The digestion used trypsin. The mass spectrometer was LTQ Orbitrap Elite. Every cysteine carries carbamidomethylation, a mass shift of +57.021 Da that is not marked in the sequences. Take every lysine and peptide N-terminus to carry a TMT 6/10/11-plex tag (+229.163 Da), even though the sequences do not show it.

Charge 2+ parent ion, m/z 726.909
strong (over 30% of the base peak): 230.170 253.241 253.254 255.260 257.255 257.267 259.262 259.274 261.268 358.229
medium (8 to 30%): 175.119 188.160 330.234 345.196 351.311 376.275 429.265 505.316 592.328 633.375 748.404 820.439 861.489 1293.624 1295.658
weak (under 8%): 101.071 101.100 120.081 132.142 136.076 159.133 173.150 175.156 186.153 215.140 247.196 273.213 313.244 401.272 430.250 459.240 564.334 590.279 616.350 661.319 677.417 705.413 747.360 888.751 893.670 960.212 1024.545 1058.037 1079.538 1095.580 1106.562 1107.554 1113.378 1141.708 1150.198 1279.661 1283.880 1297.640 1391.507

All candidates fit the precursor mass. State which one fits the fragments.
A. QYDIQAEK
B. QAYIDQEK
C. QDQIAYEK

Choice B (QAYIDQEK).

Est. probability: 99%
Interpreted peaks: 376.275 -> y1, 505.316 -> y2, 633.375 -> y3, 748.404 -> y4, 861.489 -> y5, 1024.545 -> y6, 1095.580 -> y7, 358.229 -> b1, 429.265 -> b2, 592.328 -> b3, 705.413 -> b4, 820.439 -> b5, 616.350 -> y3-NH3, 330.234 -> a1, 401.272 -> a2, 564.334 -> a3, 677.417 -> a4, 101.071 -> Imm-Q, 136.076 -> Imm-Y, 230.170 -> whole tag